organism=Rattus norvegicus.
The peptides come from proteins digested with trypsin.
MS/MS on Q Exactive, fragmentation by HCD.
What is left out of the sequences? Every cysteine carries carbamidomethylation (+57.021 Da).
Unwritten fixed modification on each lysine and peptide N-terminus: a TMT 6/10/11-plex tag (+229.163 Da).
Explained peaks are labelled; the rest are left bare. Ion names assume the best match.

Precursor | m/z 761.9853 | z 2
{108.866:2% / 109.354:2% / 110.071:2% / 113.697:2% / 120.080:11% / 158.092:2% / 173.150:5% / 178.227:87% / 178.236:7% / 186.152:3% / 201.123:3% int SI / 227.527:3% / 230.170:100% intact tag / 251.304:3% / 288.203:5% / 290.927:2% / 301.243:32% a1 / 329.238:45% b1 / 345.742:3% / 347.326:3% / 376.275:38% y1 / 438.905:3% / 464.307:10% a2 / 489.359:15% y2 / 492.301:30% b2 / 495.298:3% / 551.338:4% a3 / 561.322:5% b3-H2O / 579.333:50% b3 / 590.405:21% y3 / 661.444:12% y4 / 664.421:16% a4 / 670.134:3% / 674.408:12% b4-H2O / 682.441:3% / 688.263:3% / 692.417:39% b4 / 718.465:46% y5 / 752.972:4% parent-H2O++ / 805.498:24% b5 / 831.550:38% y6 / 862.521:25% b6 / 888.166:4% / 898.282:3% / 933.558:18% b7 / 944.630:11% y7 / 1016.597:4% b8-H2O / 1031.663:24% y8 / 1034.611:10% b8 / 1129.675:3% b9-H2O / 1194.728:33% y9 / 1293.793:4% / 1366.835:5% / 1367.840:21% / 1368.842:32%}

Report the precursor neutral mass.
1521.956 Da, the result of (m/z minus 1.00728) times 2.

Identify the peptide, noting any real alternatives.
VYSILGATLK (prob. 0.99)

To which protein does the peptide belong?
WD repeat-containing protein 1 (Wdr1, Q5RKI0), residues 471 to 480.

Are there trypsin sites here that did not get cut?
None present.